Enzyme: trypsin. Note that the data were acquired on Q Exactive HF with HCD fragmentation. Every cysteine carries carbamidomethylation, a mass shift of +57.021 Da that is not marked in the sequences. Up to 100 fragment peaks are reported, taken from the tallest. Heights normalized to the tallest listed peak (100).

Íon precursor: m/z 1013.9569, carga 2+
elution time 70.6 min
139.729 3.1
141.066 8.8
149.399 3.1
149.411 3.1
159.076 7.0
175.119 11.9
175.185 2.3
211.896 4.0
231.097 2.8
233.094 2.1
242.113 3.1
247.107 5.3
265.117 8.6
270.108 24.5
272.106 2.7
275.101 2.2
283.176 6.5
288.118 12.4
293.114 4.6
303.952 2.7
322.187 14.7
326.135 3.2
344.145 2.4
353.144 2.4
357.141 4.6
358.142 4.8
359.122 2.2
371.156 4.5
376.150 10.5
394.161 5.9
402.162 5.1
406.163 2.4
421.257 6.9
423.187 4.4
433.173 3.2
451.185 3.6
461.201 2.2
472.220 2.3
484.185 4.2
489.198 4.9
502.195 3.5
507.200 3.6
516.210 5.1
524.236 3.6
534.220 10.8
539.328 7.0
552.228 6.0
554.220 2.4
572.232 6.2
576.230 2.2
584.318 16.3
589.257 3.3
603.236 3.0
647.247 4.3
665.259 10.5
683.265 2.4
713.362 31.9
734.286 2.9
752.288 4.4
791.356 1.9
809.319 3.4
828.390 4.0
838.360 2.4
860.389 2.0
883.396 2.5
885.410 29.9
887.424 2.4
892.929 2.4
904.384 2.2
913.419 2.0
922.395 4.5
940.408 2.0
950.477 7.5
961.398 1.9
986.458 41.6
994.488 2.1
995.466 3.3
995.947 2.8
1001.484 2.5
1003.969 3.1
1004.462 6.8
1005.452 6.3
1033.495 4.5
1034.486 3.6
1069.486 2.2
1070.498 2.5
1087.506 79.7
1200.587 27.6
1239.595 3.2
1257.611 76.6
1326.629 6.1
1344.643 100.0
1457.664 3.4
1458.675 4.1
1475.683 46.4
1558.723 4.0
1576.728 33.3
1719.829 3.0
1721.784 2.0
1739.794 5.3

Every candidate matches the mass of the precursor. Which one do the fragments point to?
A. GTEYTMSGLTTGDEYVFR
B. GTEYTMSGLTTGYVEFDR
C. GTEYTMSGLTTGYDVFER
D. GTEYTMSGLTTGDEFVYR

A, peptide GTEYTMSGLTTGDEYVFR. Matched fragment ions of the b and y series: 21 for A, 17 for B, 17 for C and 19 for D.

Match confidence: very high, 99%
Peak assignments: 141.066 is b2-H2O, 159.076 is b2, 175.119 is y1, 231.097 is int. TE, 233.094 is int. TM, 247.107 is int. YT-H2O, 265.117 is int. YT, 270.108 is b3-H2O, 275.101 is int. EY-H2O, 288.118 is b3, 293.114 is int. EY, 322.187 is y2, 376.150 is int. TEY-H2O, 394.161 is int. TEY, 421.257 is y3, 423.187 is a4, 433.173 is b4-H2O, 451.185 is b4, 524.236 is a5, 534.220 is b5-H2O, 552.228 is b5, 584.318 is y4, 665.259 is b6-H2O, 683.265 is b6, 713.362 is y5, 752.288 is b7-H2O, 809.319 is b8-H2O, 828.390 is y6, 885.410 is y7, 922.395 is b9-H2O, 940.408 is b9, 986.458 is y8, 1005.452 is precursor-NH3++, 1069.486 is y9-H2O, 1070.498 is y9-H2O 13C, 1087.506 is y9, 1200.587 is y10, 1239.595 is y11-H2O, 1257.611 is y11, 1326.629 is y12-H2O, 1344.643 is y12, 1457.664 is y13-H2O, 1458.675 is y13-H2O 13C, 1475.683 is y13, 1558.723 is y14-H2O, 1576.728 is y14, 1721.784 is y15-H2O, 1739.794 is y15